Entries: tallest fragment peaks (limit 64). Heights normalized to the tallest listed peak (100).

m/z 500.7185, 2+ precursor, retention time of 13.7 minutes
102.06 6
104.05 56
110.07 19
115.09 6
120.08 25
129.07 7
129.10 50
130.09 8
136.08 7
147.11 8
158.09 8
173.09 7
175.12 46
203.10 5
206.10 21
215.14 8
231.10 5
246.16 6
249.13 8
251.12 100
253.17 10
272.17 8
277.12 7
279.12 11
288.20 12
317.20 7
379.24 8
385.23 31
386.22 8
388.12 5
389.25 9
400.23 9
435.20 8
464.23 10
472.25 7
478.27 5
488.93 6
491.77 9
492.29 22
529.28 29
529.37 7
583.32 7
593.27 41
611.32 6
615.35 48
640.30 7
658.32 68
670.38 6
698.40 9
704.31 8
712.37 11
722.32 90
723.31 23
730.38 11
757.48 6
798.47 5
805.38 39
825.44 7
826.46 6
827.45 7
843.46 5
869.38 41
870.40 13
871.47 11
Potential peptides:
1) MFEEM[Oxidation]AAR (near certain)
Mods: oxidation on M5; Molecular formula: C41H65N11O14S2; Monoisotopic mass: 999.4154 Da; Precursor error: +7.0 ppm; Bond coverage: 7 of 7; Source protein: Putative adenylylsulfate reductase-associated electron transfer protein QmoB (SAMN02745219_03060, A0A1M6L585); Position in protein: 274-281; Neutral mass: 999.422 Da; Order taken from the database: none
Fragment assignments:
immonium E: 102.06
immonium M: 104.05
immonium F: 120.08
y1-NH3: 158.09
y1: 175.12
y2: 246.16
int(FE-CO): 249.13
a2: 251.12
int(FE): 277.12
b2: 279.12
y3: 317.20
y4-CH4SO: 400.23
y7^2: 435.20
y4: 464.23
y5-CH4SO: 529.28
y5: 593.27
y6-CH4SO: 658.32
y6-H2O: 704.31
y6: 722.32
y7-CH4SO: 805.38
y7: 869.38

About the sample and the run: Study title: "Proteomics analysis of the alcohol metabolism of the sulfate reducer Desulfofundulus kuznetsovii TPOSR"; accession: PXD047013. The sample originates from Desulfofundulus sp. TPOSR. The sample: strain: TPOSR (DSM 110707); genome: GCF_011393055.1; material: cells; treatment: methanol (20 mM) as electron donor; time: mid-exponential phase. Digestion of the proteins employed trypsin. Spectra were recorded on Orbitrap Exploris 480 using HCD fragmentation.